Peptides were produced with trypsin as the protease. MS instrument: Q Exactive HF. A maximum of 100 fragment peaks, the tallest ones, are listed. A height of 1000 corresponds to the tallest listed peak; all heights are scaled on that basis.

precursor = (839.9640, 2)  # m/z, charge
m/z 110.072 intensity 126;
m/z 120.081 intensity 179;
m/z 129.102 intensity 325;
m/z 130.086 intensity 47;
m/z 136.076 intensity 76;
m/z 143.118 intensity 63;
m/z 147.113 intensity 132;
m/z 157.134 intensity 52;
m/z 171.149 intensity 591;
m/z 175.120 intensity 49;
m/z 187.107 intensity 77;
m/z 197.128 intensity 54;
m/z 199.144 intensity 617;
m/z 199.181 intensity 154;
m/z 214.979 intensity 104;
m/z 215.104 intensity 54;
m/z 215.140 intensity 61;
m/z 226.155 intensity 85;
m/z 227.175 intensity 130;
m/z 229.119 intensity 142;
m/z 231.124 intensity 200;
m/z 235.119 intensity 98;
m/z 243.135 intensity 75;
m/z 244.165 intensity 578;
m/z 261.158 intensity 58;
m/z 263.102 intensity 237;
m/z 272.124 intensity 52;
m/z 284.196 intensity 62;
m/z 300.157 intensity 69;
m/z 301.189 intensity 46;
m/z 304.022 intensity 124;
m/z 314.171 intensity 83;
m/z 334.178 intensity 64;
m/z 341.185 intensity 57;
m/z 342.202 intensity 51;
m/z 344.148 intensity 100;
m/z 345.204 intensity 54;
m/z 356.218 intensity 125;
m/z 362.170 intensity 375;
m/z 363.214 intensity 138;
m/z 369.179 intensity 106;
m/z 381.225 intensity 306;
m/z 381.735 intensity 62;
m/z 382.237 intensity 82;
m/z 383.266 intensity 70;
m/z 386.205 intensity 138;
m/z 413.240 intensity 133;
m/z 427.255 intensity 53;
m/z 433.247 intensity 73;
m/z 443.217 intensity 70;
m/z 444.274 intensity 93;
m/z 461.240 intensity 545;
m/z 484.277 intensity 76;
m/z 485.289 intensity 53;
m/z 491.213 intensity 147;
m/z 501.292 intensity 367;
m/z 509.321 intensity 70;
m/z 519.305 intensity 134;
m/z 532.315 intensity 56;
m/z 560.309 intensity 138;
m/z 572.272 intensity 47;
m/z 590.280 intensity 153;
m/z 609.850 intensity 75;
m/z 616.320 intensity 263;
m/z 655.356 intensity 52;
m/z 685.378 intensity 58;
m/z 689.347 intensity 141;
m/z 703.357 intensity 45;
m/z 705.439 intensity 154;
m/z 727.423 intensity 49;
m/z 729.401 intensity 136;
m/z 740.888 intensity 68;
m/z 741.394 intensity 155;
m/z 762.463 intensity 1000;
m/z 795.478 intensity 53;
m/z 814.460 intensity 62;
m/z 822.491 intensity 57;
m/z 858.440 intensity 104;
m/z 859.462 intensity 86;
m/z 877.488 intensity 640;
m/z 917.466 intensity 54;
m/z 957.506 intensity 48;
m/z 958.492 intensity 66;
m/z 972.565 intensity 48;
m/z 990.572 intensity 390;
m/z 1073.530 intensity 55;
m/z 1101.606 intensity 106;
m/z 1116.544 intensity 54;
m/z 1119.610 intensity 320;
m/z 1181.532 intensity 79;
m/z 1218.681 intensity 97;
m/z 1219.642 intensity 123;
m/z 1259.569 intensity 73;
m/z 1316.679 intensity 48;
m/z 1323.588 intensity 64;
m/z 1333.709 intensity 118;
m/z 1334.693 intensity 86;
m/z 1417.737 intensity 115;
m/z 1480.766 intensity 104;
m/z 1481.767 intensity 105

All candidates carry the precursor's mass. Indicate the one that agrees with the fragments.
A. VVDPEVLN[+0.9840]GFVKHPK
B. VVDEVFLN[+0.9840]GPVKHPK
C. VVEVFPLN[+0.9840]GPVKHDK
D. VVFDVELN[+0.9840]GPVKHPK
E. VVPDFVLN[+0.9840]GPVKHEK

Pick D, VVFDVELN[+0.9840]GPVKHPK.

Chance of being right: 0.99
Fragment annotation:
mz,ion
762.463,y7
877.488,y8
199.144,b2
171.149,a2
244.165,y2
461.240,b4
990.572,y9
362.170,internal VFD
129.102,y1-H2O
1119.610,y10
381.225,y3
263.102,internal FD
120.081,immonium F
705.439,y6
491.213,internal FDVE
229.119,internal VE
689.347,b6
560.309,b5
363.214,y3-H2O
147.113,y1
110.072,immonium H
1333.709,y12
1417.737,b13-H2O
369.179,internal N[+0.9840]GPV
1101.606,y10-H2O
1481.767,y13 iso1
1480.766,y13
344.148,internal DVE
235.119,internal HP
1218.681,y11
226.155,y2-H2O
187.107,internal DV-CO
609.850,y11^2
243.135,internal EL
433.247,a4
509.321,y4
740.888,y13^2
381.735,y7^2
215.140,internal EL-CO
532.315,a5
197.128,internal PV
917.466,b8
215.104,internal DV
342.202,internal VEL
1316.679,y12-NH3
130.086,y1-NH3